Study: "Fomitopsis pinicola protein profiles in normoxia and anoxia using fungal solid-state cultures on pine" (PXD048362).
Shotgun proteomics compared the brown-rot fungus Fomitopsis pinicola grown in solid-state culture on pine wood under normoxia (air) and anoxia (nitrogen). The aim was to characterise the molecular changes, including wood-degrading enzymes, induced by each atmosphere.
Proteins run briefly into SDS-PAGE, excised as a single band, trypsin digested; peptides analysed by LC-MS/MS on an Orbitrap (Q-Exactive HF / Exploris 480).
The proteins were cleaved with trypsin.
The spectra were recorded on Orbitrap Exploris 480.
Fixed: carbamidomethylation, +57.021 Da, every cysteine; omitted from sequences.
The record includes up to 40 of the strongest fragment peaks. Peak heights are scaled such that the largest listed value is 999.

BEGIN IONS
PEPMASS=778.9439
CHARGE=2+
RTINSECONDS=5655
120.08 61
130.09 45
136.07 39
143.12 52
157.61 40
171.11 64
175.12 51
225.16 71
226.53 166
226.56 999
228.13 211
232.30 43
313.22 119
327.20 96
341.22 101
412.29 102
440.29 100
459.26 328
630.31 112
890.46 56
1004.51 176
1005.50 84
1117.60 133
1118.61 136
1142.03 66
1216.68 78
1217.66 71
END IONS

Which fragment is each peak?
459.26: y5 | 630.31: y7 | 890.46: y9 | 1004.51: y10 | 1117.60: y11 | 1216.68: y12 | 171.11: b2 | 228.13: b3 | 341.22: b4 | 440.29: b5 | 130.09: y1-NH3 | 143.12: a2 | 313.22: a4 | 412.29: a5 | 327.20: int(VIN) | 120.08: immonium F | 1118.61: y11 M+1

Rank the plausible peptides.
GLGLVINLFGNPGTGK (0.99)

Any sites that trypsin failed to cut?
None present.

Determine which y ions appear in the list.
y5, y7, y9, y10, y11 and y12.

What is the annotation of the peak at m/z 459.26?
The identity of the m/z 459.26 peak is y5: the last 5 residues (PGTGK), charge 1+.

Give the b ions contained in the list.
b2, b3, b4 and b5.